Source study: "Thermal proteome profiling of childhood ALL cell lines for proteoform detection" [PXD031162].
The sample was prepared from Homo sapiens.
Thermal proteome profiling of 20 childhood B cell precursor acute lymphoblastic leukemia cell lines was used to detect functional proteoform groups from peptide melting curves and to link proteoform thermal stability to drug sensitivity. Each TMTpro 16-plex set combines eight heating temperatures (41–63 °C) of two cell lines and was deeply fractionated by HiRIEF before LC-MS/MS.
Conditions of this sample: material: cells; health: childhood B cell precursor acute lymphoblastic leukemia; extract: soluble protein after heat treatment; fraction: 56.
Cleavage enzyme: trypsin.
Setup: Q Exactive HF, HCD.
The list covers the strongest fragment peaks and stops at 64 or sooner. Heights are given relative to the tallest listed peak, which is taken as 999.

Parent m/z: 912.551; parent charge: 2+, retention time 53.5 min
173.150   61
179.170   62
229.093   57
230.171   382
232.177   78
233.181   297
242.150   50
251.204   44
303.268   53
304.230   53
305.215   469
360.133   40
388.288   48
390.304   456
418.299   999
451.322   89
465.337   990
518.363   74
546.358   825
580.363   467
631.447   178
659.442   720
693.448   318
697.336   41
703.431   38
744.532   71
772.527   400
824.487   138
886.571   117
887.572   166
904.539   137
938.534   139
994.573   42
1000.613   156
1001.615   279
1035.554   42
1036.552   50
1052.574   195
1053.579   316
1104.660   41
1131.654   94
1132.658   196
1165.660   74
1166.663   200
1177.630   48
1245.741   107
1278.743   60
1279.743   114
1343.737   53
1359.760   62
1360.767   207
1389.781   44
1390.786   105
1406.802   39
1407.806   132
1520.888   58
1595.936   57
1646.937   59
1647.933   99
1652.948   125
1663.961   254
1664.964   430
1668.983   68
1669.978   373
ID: no confident match